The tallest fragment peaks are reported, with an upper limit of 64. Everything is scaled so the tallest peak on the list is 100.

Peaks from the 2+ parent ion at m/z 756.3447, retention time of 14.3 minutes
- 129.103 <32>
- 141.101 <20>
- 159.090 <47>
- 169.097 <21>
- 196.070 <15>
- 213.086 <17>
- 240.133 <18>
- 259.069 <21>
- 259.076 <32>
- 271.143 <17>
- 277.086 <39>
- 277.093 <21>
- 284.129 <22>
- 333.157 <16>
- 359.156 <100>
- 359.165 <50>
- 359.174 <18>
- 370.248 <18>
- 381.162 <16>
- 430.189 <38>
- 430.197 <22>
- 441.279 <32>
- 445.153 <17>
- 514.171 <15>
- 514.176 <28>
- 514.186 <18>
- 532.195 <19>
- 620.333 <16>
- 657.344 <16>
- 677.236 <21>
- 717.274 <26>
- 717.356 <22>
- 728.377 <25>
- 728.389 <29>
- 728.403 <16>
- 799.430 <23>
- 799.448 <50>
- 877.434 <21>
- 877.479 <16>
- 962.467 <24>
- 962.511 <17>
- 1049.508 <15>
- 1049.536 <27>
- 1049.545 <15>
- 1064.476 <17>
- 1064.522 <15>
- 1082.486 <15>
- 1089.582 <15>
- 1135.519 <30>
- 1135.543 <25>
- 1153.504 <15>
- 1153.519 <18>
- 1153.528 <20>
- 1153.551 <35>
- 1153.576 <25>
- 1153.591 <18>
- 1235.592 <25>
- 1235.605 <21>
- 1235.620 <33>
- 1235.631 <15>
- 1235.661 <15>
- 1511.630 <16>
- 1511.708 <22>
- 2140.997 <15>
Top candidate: EM[+15.9949]WSYAAKVAPADG
Confidence: 0.99
PTMs: oxidation on M2
Molecular formula: C67H98N16O22S
Calculated monoisotopic mass: 1510.6762 Da
Explained intensity: 35%
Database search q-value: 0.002
Source protein: Golgi apparatus protein 1 (GLG1, Q92896)
Protein's organism: Homo sapiens
Residues whose order the peaks leave open: E1-M2, K8-V9, P11-G14
Labelled peaks: {"359.156": "y(4)", "430.197": "y(5)", "657.344": "y(7)", "728.389": "y(8)", "799.430": "y(9)", "962.511": "y(10)", "1049.536": "y(11)", "1235.605": "y(12)", "277.086": "b(2)", "1082.486": "b(9)", "1153.528": "b(10)", "213.086": "b(2)-CH4SO", "259.076": "b(2)-H2O", "445.153": "b(3)-H2O", "532.195": "b(4)-H2O", "1064.476": "b(9)-H2O", "1135.519": "b(10)-H2O", "240.133": "int APA", "159.090": "imm(W)"}

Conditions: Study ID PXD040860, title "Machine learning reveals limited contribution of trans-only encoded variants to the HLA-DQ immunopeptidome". Sample from Homo sapiens. Sample preparation did not include digestion with a protease. Acquired on TripleTOF 5600.